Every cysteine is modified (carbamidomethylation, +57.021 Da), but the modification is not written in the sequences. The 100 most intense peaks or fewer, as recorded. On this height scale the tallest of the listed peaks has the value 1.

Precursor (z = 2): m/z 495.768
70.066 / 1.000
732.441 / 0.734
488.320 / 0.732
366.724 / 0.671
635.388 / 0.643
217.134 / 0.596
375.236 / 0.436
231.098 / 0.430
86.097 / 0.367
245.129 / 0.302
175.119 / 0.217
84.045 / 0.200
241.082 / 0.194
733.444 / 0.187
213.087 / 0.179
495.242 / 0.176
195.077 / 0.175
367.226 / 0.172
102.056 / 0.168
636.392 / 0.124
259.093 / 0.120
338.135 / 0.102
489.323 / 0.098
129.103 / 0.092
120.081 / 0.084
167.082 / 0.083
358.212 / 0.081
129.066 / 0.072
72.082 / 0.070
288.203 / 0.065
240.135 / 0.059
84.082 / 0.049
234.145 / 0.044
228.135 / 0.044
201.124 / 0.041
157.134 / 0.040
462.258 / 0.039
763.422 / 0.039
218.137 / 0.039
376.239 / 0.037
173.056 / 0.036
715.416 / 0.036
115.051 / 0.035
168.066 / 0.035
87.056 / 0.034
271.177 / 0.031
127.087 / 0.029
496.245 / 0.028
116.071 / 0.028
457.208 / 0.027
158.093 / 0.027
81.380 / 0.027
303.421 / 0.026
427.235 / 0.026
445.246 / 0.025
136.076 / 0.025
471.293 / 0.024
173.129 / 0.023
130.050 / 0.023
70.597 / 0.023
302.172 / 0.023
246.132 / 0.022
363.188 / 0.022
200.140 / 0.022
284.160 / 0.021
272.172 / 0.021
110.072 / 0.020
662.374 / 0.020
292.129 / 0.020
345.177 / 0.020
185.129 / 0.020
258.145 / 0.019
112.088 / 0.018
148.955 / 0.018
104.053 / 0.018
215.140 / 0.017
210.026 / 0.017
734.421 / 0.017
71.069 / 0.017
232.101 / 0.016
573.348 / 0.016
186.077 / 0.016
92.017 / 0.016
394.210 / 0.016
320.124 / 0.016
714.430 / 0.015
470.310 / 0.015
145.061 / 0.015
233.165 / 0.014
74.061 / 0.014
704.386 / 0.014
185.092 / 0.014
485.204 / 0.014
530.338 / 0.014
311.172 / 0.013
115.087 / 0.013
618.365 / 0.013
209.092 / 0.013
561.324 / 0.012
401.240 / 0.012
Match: EEPFLSLR 99%
PTMs: none
Theoretical neutral mass: 989.5182 Da
Bonds covered: 6 of 7
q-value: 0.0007
Residues whose order the peaks leave open: none
Explained peaks: 70.07 = P immonium; 71.07 = P immonium isotope; 84.05 = E-H2O immonium; 86.10 = L/I immonium; 102.06 = a1; 112.09 = R-NH3 immonium; 120.08 = F immonium; 158.09 = y1-NH3; 173.13 = int. LS-CO; 175.12 = y1; 201.12 = int. LS; 217.13 = int. PF-CO; 218.14 = int. PF-CO isotope; 231.10 = a2; 232.10 = a2 isotope; 241.08 = b2-H2O; 245.13 = int. PF; 246.13 = int. PF isotope; 259.09 = b2; 271.18 = y2-NH3; 288.20 = y2; 338.14 = b3-H2O; 358.21 = y3-NH3; 366.72 = y6++; 367.23 = y6++ isotope; 375.24 = y3; 376.24 = y3 isotope; 445.25 = int. PFLS; 470.31 = y4-H2O; 471.29 = y4-NH3; 485.20 = b4-H2O; 488.32 = y4; 489.32 = y4 isotope; 618.37 = y5-NH3; 635.39 = y5; 636.39 = y5 isotope; 714.43 = y6-H2O; 715.42 = y6-NH3; 732.44 = y6; 733.44 = y6 isotope

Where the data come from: Source species: Candidatus Nitrospira inopinata. Digested with trypsin. Data were collected with HCD fragmentation on Q Exactive HF.